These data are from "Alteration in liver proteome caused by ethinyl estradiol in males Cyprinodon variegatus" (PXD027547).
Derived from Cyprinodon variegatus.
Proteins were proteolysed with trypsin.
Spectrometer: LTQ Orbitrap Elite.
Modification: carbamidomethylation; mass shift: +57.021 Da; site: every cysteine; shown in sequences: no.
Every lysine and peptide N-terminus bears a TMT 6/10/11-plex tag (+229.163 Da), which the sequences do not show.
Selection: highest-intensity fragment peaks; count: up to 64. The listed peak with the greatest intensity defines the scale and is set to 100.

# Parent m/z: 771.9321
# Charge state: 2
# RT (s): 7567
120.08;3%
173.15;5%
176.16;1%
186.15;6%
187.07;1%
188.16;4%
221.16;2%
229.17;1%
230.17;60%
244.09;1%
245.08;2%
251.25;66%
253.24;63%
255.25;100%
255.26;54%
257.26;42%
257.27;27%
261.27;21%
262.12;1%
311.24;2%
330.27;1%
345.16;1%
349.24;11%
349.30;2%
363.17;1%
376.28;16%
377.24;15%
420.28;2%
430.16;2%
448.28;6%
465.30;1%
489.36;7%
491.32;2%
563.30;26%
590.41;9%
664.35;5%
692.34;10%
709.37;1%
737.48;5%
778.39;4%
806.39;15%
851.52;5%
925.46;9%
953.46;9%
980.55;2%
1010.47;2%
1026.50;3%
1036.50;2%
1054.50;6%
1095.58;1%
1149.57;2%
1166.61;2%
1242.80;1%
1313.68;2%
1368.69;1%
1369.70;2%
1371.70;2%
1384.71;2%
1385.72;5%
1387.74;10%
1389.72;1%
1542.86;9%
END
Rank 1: FADENFTLK
Match confidence: 99%
Precursor error: +0.1 ppm
Intensity explained: 36%
Cleavages seen: 8 of 8
Ion assignments: cleaved tag = 230.17, b3 = 563.30, y1 = 376.28, b5 = 806.39, b1 = 377.24, a1 = 349.24, b4 = 692.34, y3 = 590.41, a6 = 925.46, precursor = 1542.86, b6 = 953.46, y2 = 489.36, b2 = 448.28, b7 = 1054.50, a4 = 664.35, y4 = 737.48, y5 = 851.52, a5 = 778.39, immonium F = 120.08, a2 = 420.28, b7-H2O = 1036.50, y6 = 980.55, b8-H2O = 1149.57, internal ADEN = 430.16, internal NFT = 363.17, internal NFT-H2O = 345.16